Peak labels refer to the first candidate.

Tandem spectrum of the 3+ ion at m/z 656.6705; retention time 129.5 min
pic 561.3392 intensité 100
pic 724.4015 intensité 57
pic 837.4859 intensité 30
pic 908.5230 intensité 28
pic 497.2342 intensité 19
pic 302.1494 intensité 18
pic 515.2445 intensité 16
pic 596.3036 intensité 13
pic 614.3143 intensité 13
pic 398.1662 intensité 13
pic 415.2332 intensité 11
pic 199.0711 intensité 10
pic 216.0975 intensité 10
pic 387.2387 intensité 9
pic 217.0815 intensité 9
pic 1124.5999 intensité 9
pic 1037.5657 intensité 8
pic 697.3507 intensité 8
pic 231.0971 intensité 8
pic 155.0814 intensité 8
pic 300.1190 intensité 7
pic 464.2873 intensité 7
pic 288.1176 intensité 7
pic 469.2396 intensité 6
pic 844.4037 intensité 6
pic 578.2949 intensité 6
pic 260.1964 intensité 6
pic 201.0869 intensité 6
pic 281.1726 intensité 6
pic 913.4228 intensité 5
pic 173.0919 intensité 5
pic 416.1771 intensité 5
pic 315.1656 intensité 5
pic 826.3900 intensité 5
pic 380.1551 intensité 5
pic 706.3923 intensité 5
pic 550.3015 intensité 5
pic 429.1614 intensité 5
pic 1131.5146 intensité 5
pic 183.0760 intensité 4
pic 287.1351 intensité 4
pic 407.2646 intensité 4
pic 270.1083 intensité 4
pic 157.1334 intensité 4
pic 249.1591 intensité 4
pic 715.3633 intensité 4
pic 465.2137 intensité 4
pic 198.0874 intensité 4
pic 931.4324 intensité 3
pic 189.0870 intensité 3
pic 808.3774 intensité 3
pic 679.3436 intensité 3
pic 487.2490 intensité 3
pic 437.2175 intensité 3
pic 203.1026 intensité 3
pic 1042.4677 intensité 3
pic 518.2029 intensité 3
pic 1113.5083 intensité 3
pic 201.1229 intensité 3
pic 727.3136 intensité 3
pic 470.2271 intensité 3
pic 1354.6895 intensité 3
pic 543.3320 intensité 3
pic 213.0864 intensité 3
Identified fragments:
- y2, 260.1964
- y3, 407.2646
- y4, 464.2873
- y5, 561.3392
- y5++, 281.1726
- y6, 724.4015
- y7, 837.4859
- y8, 908.5230
- y9, 1037.5657
- y10, 1124.5999
- y12, 1354.6895
- b2, 201.0869
- b3, 288.1176
- b4, 416.1771
- b5, 515.2445
- b6, 614.3143
- b7, 715.3633
- b8, 844.4037
- b9, 931.4324
- b11, 1131.5146
- b2-H2O, 183.0760
- b3-H2O, 270.1083
- b4-H2O, 398.1662
- b5-H2O, 497.2342
- b6-H2O, 596.3036
- b7-H2O, 697.3507
- b8-H2O, 826.3900
- b9-H2O, 913.4228
- b10-H2O, 1042.4677
- b11-H2O, 1113.5083
- a2, 173.0919
- a5, 487.2490
- internal-PG, 155.0814
- internal-ES-CO, 189.0870
- internal-SQ-H2O, 198.0874
- internal-ES-H2O, 199.0711
- internal-VT, 201.1229
- internal-TE-CO, 203.1026
- internal-TE-H2O, 213.0864
- internal-SQ, 216.0975
- internal-ES, 217.0815
- internal-TE, 231.0971
- internal-ASQ, 287.1351
- internal-PGF, 302.1494
- internal-SQV, 315.1656
- internal-PGFI, 415.2332
- internal-YPGF, 465.2137
Assignment: EASQVVTESEALYPGFIK
Posterior probability: 99%
Next best: none in contention
Calculated monoisotopic mass: 1966.9888 Da
Cleavages seen: 15 of 17
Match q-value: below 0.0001
Protein: Succinyl-CoA ligase alpha subunit (sucD1, O67729)
Residues: 47-64
Organism: Aquifex aeolicus

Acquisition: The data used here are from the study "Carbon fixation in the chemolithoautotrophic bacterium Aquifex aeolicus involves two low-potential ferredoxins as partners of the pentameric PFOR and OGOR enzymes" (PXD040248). The specimen is from Aquifex aeolicus. The sample: strain: VF5; material: cells; medium: SME mineral medium with thiosulfate under H2/CO2; time: late exponential phase; extract: total protein extract (5% SDS), S-Trap digestion. The proteins underwent trypsin digestion. Peptides were fragmented with HCD and the spectra were recorded on Q Exactive.